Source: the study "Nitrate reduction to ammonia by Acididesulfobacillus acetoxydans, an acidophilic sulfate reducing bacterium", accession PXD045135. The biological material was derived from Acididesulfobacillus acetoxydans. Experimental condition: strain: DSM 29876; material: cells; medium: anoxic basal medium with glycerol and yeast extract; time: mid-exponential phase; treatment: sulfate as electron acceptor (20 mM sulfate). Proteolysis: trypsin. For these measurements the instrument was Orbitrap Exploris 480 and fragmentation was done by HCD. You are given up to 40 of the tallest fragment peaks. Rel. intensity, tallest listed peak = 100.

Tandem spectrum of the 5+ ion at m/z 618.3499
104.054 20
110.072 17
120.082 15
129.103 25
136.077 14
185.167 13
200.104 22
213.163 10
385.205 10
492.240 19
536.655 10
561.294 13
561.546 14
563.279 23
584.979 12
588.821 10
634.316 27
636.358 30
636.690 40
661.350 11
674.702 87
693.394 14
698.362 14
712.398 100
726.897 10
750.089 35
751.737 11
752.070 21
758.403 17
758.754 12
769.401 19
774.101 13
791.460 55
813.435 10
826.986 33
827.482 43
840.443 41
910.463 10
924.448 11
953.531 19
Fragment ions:
| m/z | ion |
|---|---|
| 536.655 | y15^3 |
| 636.358 | y18^3 +GNQ |
| 674.702 | y19^3 +D |
| 712.398 | y20^3 +I |
| 750.089 | y21^3 +I |
| 698.362 | b7 |
| 769.401 | b8 +A |
| 385.205 | b8^2 |
| 840.443 | b9 +A |
| 953.531 | b10 +I |
| 636.690 | y18^3+i |
Putative peptide: ALGRGENAAIIDGNQPVDRVAAAIRAELAR
Assignment confidence: 60%
Neutral mass: 3086.713 Da